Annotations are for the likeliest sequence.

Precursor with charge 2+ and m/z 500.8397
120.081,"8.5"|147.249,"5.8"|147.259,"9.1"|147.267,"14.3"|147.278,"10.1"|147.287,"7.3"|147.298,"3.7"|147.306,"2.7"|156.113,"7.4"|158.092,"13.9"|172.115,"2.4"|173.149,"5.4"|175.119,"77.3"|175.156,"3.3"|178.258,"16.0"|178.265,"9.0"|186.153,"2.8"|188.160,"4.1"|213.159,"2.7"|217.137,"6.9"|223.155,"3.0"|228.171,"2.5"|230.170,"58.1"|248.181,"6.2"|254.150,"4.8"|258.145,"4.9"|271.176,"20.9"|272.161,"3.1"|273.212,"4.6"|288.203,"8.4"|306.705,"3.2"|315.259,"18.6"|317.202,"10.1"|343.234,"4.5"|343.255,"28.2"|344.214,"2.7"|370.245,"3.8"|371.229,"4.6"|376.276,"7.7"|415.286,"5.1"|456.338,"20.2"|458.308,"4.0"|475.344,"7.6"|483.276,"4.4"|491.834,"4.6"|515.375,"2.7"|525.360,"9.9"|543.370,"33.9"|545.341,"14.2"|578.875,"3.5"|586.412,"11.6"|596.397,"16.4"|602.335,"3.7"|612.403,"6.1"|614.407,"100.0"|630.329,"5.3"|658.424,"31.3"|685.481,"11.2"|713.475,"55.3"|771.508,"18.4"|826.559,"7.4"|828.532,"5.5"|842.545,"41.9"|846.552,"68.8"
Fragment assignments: y1 +R 175.119 | y2 +L 288.203 | y4 +AV 458.308 | y5 +S 545.341 | y6 +L 658.424 | b1 +[TMT6plex]-L 343.255 | b2 +L 456.338 | b3 +S 543.370 | b4 +A 614.407 | b5 +V 713.475 | b6 +L 826.559 | y1-NH3 158.092 | y2-NH3 271.176 | y3-NH3 370.245 | b3-H2O 525.360 | b4-H2O 596.397 | a1 315.259 | a3 515.375 | a4 586.412 | a5 685.481 | prec-H2O 2+ 491.834 | int. VL 213.159 | int. LSA-H2O 254.150 | int. SAV 258.145 | int. LSA 272.161 | int. LSAV 371.229 | whole tag 230.170
Likeliest peptide: [TMT6plex]-LLSAVLR
ID confidence: confident
Formula: C43[13C]4H86N11[15N]O11; Calculated mass: 999.6644 Da; Error: +0.5 ppm; Cleavages seen: 6 of 6; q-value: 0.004; Neutral mass: 999.665 Da

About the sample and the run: Taxon: Cricetulus griseus. Sample details: tmt channels: CHO-K1-IgG cells, CHL-YN-IgG cells, lung tissue (triplicates); fraction: 23. Digestion: trypsin. Measured on Orbitrap Fusion Lumos (HCD).